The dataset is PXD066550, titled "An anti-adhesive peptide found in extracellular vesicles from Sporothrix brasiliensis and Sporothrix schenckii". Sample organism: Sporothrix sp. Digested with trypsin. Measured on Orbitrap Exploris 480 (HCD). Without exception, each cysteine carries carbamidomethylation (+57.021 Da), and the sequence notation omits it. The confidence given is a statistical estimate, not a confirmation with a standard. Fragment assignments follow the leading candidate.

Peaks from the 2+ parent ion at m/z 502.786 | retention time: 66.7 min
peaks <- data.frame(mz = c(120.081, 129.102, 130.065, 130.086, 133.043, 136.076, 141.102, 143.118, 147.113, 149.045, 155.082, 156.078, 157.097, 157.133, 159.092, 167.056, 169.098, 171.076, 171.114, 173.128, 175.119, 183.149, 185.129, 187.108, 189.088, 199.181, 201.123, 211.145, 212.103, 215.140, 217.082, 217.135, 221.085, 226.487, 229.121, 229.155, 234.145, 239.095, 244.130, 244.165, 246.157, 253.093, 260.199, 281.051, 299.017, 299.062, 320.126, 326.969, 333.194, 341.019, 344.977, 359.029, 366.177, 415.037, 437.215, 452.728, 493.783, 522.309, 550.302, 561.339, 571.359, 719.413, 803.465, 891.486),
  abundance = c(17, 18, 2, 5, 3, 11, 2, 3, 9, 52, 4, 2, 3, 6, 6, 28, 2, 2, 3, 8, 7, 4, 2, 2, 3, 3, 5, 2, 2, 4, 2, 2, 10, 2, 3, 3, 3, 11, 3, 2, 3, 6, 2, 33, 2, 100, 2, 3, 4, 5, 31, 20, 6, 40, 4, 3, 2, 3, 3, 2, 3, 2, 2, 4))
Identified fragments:
129.102,y1-H2O
147.113,y1
130.086,y1-NH3
891.486,y8
133.043,imm. C(cam)
143.118,a2
171.114,b2
260.199,y2
493.783,precursor-H2O²⁺
Suggested sequence: IGCIAMVLK (confidence 90%)
Modified residues: only the fixed ones; Molecular formula: C44H81N11O11S2; Calculated monoisotopic mass: 1003.5558 Da; Observed mass: 1003.557 Da; Residues the ladder does not order: C3-V7